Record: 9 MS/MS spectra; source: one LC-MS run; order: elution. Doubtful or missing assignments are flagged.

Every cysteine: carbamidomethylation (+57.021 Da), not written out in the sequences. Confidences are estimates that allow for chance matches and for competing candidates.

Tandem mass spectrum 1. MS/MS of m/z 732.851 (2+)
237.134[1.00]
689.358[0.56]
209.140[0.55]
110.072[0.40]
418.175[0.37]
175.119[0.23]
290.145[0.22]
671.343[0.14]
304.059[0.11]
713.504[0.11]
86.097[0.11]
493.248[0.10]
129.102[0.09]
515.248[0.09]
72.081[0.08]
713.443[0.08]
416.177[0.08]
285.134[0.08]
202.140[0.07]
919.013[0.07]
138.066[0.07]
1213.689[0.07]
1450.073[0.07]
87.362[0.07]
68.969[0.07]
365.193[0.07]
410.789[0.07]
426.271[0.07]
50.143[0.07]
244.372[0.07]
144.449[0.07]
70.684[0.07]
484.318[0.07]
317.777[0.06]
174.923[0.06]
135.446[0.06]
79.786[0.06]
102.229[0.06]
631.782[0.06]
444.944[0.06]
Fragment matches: y1 +R 175.119; y2 +D 290.145; b2 +HV 237.134; b4 +GA 365.193; b5 +Q 493.248; y4-NH3 515.248; a2 209.140; immonium V 72.081; immonium L/I 86.097; immonium H 110.072
Match: HVGAQGYGYLEDR
Match confidence: 90%
Monoisotopic mass: 1463.6793 Da

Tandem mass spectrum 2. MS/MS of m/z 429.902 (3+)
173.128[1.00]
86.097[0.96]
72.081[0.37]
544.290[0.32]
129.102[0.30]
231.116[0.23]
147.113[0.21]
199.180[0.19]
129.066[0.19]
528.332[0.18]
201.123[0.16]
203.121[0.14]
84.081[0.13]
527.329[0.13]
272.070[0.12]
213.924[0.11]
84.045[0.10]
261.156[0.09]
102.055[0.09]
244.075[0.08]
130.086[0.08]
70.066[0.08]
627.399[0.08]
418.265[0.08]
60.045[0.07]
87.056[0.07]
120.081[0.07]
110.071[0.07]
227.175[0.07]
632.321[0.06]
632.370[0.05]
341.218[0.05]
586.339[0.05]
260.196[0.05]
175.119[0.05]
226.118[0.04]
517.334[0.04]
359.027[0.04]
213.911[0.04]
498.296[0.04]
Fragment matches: y1 +K 147.113; y2 +N 261.156; y9²⁺ 544.290; b2 +SI 201.123; y1-H2O 129.102; y1-NH3 130.086; a1 60.045; a2 173.128; immonium E-H2O 84.045; immonium K-NH3 84.081; immonium L/I 86.097; immonium N 87.056; immonium E 102.055
Match: SIEDRLAELNK
Match confidence: 90%
Monoisotopic mass: 1286.6830 Da

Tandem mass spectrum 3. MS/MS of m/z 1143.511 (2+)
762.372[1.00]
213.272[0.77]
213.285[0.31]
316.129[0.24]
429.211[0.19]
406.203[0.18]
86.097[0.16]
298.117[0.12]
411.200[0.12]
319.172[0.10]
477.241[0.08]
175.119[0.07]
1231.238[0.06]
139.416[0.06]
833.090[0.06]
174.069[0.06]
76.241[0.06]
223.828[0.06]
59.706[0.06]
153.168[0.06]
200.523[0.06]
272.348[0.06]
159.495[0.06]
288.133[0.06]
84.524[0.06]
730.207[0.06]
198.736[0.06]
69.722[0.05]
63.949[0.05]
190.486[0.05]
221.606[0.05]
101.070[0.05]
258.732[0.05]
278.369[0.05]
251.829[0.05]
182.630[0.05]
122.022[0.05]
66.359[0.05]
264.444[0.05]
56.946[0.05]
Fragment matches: y1 +R 175.119; y3 +GS 319.172; y4 +S 406.203; y5 +A 477.241; y8 +PST 762.372; b2 +EW 316.129; b3 +I 429.211; b2-H2O 298.117; b3-H2O 411.200; a2 288.133; immonium L/I 86.097
Match: EWIYNDDSETATVPSTASGSR
Match confidence: 90%
Monoisotopic mass: 2285.0084 Da

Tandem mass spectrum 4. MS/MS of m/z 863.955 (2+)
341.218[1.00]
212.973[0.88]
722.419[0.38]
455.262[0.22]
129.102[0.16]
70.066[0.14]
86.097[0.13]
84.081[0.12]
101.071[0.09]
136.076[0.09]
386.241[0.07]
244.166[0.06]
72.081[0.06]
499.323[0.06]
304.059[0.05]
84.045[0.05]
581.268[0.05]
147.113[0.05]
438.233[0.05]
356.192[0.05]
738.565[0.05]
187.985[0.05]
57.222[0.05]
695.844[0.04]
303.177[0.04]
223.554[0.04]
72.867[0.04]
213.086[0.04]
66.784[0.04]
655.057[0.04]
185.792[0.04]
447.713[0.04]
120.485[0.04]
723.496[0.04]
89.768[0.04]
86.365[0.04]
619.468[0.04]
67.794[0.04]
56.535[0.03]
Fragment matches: y1 +K 147.113; y2 +P 244.166; y3 +P 341.218; y4 +N 455.262; y7 +PAV 722.419; b4 386.241; b5 +L 499.323; y1-H2O 129.102; y4-NH3 438.233; internal DP 213.086; immonium P 70.066; immonium V 72.081; immonium E-H2O 84.045; immonium K-NH3 84.081; immonium L/I 86.097
Match: KGSLLEDFDPAVNPPK
Match confidence: 90%
Monoisotopic mass: 1725.8938 Da

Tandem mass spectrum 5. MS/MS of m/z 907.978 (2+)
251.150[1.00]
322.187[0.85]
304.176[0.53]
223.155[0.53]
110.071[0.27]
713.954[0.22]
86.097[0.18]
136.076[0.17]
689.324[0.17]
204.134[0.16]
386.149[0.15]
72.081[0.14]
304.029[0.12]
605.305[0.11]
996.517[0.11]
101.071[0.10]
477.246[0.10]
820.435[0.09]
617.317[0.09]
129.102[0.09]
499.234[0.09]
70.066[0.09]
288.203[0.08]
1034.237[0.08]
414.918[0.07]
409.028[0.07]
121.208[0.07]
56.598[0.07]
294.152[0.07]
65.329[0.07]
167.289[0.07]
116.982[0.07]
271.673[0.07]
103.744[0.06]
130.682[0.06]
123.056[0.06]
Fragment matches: y2 +GK 204.134; y4 +SW 477.246; y6 +PD 689.324; y9 +PPI 996.517; b2 +HI 251.150; b3 +A 322.187; b6 +PAD 605.305; y1-H2O 129.102; b3-H2O 304.176; a2 223.155; immonium P 70.066; immonium L/I 86.097; immonium H 110.071
Match: HIAPADTLPPIPDSWGK
Match confidence: 90%
Monoisotopic mass: 1813.9363 Da

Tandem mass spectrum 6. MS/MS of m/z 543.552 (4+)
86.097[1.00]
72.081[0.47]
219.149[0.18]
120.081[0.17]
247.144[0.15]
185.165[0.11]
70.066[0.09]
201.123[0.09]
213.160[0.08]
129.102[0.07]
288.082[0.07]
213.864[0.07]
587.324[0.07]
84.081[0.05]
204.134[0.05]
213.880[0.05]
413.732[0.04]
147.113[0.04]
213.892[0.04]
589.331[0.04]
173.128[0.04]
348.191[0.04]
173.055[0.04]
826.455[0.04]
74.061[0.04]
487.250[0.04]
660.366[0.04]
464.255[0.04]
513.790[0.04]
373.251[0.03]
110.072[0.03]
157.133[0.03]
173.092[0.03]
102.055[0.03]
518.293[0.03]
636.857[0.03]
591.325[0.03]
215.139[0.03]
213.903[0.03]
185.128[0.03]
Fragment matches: y1 +K 147.113; y1²⁺ 74.061; y2 +G 204.134; y7 826.455; y7²⁺ 413.732; y8²⁺ +T 464.255; y9²⁺ +V 513.790; y10²⁺ +F 587.324; y11²⁺ +V 636.857; y1-H2O 129.102; a1 102.055; a2 173.092; internal AL-CO 157.133; internal VT-CO 173.128; internal AL 185.128; internal LV-CO 185.165; internal VT 201.123; internal LV 213.160; internal VF-CO 219.149; internal VF 247.144; internal FVT 348.191; immonium P 70.066; immonium V 72.081; immonium K-NH3 84.081; immonium L/I 86.097; immonium H 110.072; immonium F 120.081
Match: EAVKDATALVFVTPHQFLGK
Match confidence: 90%
Monoisotopic mass: 2170.1786 Da

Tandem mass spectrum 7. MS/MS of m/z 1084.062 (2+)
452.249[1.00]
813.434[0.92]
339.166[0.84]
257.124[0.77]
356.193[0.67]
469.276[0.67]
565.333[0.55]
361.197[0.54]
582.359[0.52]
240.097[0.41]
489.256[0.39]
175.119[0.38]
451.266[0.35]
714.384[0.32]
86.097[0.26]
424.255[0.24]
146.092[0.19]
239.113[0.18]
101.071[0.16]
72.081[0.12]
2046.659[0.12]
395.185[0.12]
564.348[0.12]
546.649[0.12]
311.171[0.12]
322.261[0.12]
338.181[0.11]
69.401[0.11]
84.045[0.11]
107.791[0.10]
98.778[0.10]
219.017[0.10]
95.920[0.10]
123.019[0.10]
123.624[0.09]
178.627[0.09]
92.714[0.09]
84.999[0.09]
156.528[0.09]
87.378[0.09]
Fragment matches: y1 +R 175.119; y2 +W 361.197; y3 +Q 489.256; y6 +PNL 813.434; b2 +QQ 257.124; b3 +V 356.193; b4 +L 469.276; b5 +I 582.359; b2-H2O 239.113; b2-NH3 240.097; b3-H2O 338.181; b3-NH3 339.166; b4-H2O 451.266; b4-NH3 452.249; b5-H2O 564.348; b5-NH3 565.333; a1 101.071; internal VPN 311.171; internal VPNL 424.255; immonium V 72.081; immonium Q-NH3 84.045; immonium L/I 86.097
Match: QQVLIQDDVTDVPNLQWR
Match confidence: 90%
Monoisotopic mass: 2166.1069 Da

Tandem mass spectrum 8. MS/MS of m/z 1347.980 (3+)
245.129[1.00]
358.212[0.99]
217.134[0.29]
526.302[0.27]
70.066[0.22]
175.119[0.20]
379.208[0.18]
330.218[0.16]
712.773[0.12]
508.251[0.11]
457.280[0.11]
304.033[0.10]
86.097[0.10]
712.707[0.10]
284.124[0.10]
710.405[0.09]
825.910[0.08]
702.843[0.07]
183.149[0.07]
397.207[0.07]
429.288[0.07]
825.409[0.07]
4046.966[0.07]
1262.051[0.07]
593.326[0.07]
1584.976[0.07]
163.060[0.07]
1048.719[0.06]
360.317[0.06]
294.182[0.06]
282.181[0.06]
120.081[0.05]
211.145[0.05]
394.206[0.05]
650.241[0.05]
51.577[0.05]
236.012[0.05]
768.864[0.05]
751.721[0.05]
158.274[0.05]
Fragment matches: y1 +R 175.119; y3 +GF 379.208; y4 +E 508.251; b3 +DAP 284.124; b4 +I 397.207; b7 +TIV 710.405; b15²⁺ 768.864; b16²⁺ +I 825.409; b6-H2O 593.326; b14-H2O²⁺ 702.843; internal API 282.181; internal PFL 358.212; internal PAPGA 394.206; internal IVPF 457.280; internal PFLPA 526.302; immonium P 70.066; immonium L/I 86.097; immonium F 120.081; b16²⁺ M+1 825.910
Match: DAPITIVGSHQDSTNIVPFLPAPGADDDGSGTTSSLEGFR
Match confidence: 60%

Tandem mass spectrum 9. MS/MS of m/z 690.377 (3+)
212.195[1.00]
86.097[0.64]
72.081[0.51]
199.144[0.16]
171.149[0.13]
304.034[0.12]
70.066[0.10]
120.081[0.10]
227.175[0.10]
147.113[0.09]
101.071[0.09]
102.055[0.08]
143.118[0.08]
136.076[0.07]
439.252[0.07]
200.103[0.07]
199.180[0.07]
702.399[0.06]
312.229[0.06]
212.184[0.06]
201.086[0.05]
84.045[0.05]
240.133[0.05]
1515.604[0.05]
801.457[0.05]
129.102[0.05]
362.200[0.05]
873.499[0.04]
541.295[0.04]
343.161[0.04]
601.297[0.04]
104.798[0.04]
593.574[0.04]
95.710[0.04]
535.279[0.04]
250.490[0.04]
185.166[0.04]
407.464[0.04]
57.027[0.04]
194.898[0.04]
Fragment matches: y1 +K 147.113; y6 702.399; y7 +V 801.457; b2 +VV 199.144; b3 +I 312.229; b5 +ND 541.295; y1-H2O 129.102; a2 171.149; internal IND 343.161; immonium V 72.081; immonium E-H2O 84.045; immonium L/I 86.097; immonium Q 101.071; immonium E 102.055
Match: VVINDVSAEAAQAVVDEIVK
Match confidence: 90%
Monoisotopic mass: 2068.1052 Da

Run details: The analysed material came from Cryptococcus neoformans VNI. The study asks how combined iron and copper exposure changes the cytoplasmic proteome of two clinical isolates of Cryptococcus neoformans var. grubii VNI with high and low pathogenicity. Each isolate was grown in minimal medium with or without 50 µM iron plus 500 µM copper, in four biological replicates, and the conditions were compared by label-free quantitative proteomics. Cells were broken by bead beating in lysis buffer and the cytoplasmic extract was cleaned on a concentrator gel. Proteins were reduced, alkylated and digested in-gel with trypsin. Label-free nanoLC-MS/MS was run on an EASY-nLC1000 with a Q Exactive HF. Conditions of this sample: strain: clinical isolate 2807 (VNI); material: cytoplasmic protein extract of yeast cells; medium: minimal medium. Protease for the digest: trypsin. Mass spectrometer used: Q Exactive HF.